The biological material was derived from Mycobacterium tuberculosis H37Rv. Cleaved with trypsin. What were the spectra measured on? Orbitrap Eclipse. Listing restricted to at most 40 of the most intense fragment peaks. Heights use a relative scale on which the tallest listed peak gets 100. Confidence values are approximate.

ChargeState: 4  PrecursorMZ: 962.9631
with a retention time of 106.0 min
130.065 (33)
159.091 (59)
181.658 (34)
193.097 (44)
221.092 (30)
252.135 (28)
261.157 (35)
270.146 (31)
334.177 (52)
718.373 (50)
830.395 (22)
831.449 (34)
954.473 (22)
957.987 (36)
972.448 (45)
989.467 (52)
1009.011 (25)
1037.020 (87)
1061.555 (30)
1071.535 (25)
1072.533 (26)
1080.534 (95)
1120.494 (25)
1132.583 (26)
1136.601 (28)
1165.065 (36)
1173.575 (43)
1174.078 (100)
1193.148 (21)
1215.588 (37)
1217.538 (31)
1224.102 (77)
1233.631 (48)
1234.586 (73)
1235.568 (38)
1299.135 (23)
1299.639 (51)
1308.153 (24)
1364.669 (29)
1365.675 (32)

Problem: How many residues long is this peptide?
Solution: Peptide length = 36 residues.

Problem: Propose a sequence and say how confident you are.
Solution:
* GYLANQENVMNPATWSGTGVVASHMTATEITNELNK (confidence 0.99)

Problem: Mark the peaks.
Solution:
1174.078	y22++ 13C
1080.534	y21++
1037.020	y20++
1224.102	y23++
1234.586	b24-NH3++
159.091	imm(W)
989.467	b9
334.177	b3
1299.639	y25-NH3++
718.373	y6
1233.631	y11
972.448	b9-NH3
193.097	a2
1173.575	y22++
1215.588	y23-NH3++
957.987	y18++
1165.065	y22-NH3++
261.157	y2
831.449	y7
1365.675	y12 13C
270.146	int PAT
1217.538	b11-NH3
1061.555	y9
221.092	b2
1364.669	y12
252.135	int PAT-H2O
1132.583	y10
1071.535	y21-H2O++
1120.494	b10
1308.153	y25++
1299.135	y25-H2O++
830.395	y15++

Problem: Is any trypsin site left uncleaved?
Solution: None were missed.

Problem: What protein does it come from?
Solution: ESAT-6-like protein EsxD (esxD, O05453), residues 32 to 67.

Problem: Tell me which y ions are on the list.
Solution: y2, y6, y7, y9, y10, y11, y12, y15, y18, y20, y21, y22, y23 and y25.

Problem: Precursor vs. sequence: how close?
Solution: Calculated m/z: 962.9609; error: +2.3 ppm.